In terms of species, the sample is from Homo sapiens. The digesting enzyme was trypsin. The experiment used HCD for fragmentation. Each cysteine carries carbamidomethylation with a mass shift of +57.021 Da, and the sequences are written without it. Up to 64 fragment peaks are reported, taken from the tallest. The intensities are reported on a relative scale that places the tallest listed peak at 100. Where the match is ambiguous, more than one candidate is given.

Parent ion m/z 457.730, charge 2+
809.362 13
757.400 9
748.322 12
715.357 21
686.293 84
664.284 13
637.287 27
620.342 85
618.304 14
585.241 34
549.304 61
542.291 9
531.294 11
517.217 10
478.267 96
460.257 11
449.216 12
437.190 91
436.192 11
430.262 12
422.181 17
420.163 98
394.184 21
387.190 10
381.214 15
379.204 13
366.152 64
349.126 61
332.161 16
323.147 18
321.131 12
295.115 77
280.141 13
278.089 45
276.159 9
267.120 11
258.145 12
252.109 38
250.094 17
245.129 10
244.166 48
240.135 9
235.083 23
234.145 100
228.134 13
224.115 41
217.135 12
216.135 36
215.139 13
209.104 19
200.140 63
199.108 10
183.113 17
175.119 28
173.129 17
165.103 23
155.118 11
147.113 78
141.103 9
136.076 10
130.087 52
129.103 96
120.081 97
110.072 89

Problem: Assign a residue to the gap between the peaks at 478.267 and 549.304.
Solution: The spacing comes out at 71.037. That corresponds to alanine (A), residue mass 71.037.

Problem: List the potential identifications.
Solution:
* [Carbamyl]-NHAAPFSK	99%

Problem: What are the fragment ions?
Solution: y1 147.113 | y2 234.145 | y3 381.214 | y4 478.267 | y5 549.304 | y6 620.342 | y7 757.400 | y7 2+ 379.204 | b2 295.115 | b3 366.152 | b4 437.190 | y1-H2O 129.103 | y1-NH3 130.087 | y2-H2O 216.135 | y4-H2O 460.257 | y5-H2O 531.294 | b2-NH3 278.089 | b3-NH3 349.126 | b4-NH3 420.163 | b5-NH3 517.217 | b6-NH3 664.284 | a2 267.120 | prec-NH3 2+ 449.216 | internal HA 209.104 | internal PF-CO 217.135 | internal AAP 240.135 | internal PF 245.129 | internal HAA 280.141 | internal PFS 332.161 | immonium H 110.072 | immonium F 120.081

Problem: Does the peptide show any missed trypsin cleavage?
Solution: None present.

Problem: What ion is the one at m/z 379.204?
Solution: Peak m/z 379.204 -> y7 2+: the last 7 residues (HAAPFSK), charge 2+.